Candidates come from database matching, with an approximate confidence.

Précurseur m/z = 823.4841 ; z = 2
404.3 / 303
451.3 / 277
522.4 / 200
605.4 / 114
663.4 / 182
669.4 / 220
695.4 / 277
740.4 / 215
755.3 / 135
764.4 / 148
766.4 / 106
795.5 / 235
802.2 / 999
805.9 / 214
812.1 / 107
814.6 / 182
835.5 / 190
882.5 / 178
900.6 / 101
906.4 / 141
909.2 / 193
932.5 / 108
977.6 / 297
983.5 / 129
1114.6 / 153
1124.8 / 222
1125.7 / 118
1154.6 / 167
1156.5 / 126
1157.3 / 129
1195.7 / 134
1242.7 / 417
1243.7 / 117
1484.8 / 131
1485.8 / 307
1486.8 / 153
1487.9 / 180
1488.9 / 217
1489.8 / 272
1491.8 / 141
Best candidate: [TMTpro]-VQMTAAAFAK[TMTpro]
How sure: 0.99
Modifications: a TMTpro tag on the N-terminus and a TMTpro tag on K10 | Theoretical neutral mass: 1644.9518 Da | Precursor mass error: +1.1 ppm | Explained intensity: 42% | Backbone bonds with an ion: 9 of 9 | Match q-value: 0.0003 | Precursor neutral mass: 1644.954 Da
Labelled peaks: 404.3 = b1, 451.3 = y1, 522.4 = y2, 663.4 = b3, 669.4 = y3, 740.4 = y4, 764.4 = b4, 814.6 = precursor-H2O^2+, 835.5 = b5, 882.5 = y6, 906.4 = b6, 977.6 = b7, 983.5 = y7, 1114.6 = y8, 1195.7 = b9, 1242.7 = y9, 1243.7 = y9 M+1

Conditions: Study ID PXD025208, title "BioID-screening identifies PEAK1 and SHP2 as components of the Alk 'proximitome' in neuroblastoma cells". The sample derives from Homo sapiens. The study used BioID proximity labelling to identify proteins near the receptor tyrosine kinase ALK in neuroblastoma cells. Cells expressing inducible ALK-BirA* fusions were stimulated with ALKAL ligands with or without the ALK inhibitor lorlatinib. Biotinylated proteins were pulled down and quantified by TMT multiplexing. Enzyme: trypsin. How were the spectra acquired? On Orbitrap Fusion Lumos, using CID. Expect fragment mass errors of up to 0.5 m/z.